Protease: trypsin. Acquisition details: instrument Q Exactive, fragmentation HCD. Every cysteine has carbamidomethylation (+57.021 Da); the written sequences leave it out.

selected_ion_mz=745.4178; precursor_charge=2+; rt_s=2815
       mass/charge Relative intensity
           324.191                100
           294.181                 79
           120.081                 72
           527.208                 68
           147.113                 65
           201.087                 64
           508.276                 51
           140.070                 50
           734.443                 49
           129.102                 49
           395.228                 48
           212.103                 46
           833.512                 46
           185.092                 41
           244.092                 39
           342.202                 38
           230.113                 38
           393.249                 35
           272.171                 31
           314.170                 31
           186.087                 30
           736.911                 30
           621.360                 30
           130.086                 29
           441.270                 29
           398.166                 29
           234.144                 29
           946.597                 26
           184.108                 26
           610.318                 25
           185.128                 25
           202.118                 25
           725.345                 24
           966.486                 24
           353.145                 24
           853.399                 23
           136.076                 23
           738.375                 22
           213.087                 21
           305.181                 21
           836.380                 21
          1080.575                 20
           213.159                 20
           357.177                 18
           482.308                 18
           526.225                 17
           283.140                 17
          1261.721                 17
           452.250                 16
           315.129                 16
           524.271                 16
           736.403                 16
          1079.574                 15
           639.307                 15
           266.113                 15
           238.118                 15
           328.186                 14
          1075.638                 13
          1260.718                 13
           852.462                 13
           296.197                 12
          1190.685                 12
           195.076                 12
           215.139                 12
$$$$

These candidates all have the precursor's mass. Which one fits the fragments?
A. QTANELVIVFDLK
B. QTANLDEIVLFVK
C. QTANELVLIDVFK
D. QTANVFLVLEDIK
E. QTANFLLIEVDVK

QTANELVLIDVFK, labeled C.

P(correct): 0.99
Identified fragments:
147.11,y1
294.18,y2
393.25,y3
508.28,y4
621.36,y5
734.44,y6
833.51,y7
946.60,y8
1075.64,y9
1260.72,y11
230.11,b2
129.10,y1-H2O
130.09,y1-NH3
212.10,b2-H2O
213.09,b2-NH3
283.14,b3-H2O
398.17,b4-NH3
526.23,b5-H2O
527.21,b5-NH3
639.31,b6-H2O
738.38,b7-H2O
1079.57,b10-H2O
202.12,a2
736.40,precursor-H2O++
186.09,int AN
213.16,int LV
244.09,int NE
315.13,int ANE
324.19,int ELV-H2O
328.19,int IDV
342.20,int ELV
357.18,int NEL
441.27,int VLID
120.08,imm F
1080.58,b10-H2O 13C
1261.72,y11 13C